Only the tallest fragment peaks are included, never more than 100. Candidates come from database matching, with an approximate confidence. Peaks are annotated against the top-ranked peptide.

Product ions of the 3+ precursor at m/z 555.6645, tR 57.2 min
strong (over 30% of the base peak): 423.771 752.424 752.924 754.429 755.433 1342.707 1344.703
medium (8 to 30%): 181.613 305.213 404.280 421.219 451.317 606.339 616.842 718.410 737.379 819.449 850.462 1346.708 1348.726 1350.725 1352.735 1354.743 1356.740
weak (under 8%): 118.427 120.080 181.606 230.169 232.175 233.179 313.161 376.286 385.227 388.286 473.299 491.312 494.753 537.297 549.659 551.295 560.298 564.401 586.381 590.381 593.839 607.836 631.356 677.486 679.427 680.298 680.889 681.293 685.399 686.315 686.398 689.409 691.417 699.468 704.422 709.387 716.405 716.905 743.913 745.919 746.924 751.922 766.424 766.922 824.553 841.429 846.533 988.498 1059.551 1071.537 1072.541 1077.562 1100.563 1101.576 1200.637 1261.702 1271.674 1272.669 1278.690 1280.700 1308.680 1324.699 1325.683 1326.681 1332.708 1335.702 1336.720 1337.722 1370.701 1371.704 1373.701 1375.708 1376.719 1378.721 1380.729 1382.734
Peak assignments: 451.317 is y1, 564.401 is y2, 677.486 is y3, 824.553 is y4, 1261.702 is y8, 631.356 is y8 2+, 404.280 is b1, 491.312 is b2, 590.381 is b3, 704.422 is b4, 841.429 is b5, 988.498 is b6, 1101.576 is b7, 473.299 is b2-H2O, 376.286 is a1, 549.659 is parent-H2O 3+, 120.080 is imm F, 305.213 is intact tag
Leading candidate: (tmtpro)-VSVNDFIIK(tmtpro) with a sodium ion in place of a proton (+21.982 Da); the site is not settled
Confidence: tentative
Precursor neutral mass: 1663.972 Da

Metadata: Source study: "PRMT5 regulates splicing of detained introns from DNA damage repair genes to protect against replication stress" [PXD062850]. The sample was sourced from Homo sapiens. Sample conditions: material: Merkel cell carcinoma cells. The digestion used trypsin. How were the spectra acquired? On Orbitrap Eclipse, using HCD.